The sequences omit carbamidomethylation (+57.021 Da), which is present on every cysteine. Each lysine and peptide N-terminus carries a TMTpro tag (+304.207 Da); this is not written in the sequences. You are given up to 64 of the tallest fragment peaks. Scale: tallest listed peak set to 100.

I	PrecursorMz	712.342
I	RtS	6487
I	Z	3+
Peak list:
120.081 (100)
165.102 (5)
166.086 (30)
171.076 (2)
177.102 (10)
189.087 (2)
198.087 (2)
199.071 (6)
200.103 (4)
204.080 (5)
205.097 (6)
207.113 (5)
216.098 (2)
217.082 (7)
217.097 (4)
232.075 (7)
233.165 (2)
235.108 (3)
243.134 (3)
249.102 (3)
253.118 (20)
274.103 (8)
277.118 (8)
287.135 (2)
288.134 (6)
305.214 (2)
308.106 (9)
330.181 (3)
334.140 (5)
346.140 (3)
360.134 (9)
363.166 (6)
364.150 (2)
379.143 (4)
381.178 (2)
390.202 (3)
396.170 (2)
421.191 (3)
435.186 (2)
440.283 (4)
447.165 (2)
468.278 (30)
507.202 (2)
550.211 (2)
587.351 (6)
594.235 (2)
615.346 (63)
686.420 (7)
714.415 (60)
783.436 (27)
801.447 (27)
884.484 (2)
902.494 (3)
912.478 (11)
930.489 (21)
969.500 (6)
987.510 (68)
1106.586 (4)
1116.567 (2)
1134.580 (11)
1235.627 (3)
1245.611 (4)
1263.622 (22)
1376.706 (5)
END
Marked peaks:
ion	m/z
Imm-F	120.081
b6	987.510
b2	615.346
b3	714.415
y1	166.086
b1	468.278
b4	801.447
b4-H2O	783.436
b8	1263.622
b5	930.489
y2	253.118
b7	1134.580
b5-H2O	912.478
int. GF-CO	177.102
int. FC	308.106
int. CAQ	360.134
int. FE	277.118
int. SEG	274.103
int. CA	232.075
a3	686.420
int. SE	217.082
b6-H2O	969.500
a2	587.351
y3-H2O	363.166
int. SE-H2O	199.071
int. GF	205.097
int. EGF	334.140
int. CA-CO	204.080
b9	1376.706
int. FCA	379.143
int. AQ	200.103
a7	1106.586
a1	440.283
b8-H2O	1245.611
y2-H2O	235.108
int. LFC	421.191
int. FEL	390.202
a5	902.494
a8	1235.627
int. EL	243.134
int. SE-CO	189.087
int. QS	216.098
y3	381.178
cleaved tag	305.214
int. CAQS	447.165
int. FCAQ	507.202
y4-NH3	435.186
y5-H2O	594.235
y3-NH3	364.150
int. QS-H2O	198.087
b7-H2O	1116.567
int. AQS	287.135
Call: YFVSEGFELFCAQSF
Certainty: high
Modified residues: only the fixed ones
Calculated monoisotopic mass: 2134.0042 Da
Intensity explained: 95%
Backbone bonds with an ion: 12 of 14
Species: Rattus norvegicus
Observed mass: 2134.004 Da
Specificity: one end was not made by the enzyme
Order not fixed by the main ion series: F10-A12

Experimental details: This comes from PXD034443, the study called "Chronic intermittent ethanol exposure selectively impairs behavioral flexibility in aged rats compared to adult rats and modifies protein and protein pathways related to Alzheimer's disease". This one is from Rattus norvegicus. Recorded for this sample: material: hippocampus; time: young adult (8 weeks old at start); tmt mix: ethanol gavage and water gavage rats; fraction: 7. The proteins were cleaved with trypsin. Which instrument? Q Exactive HF.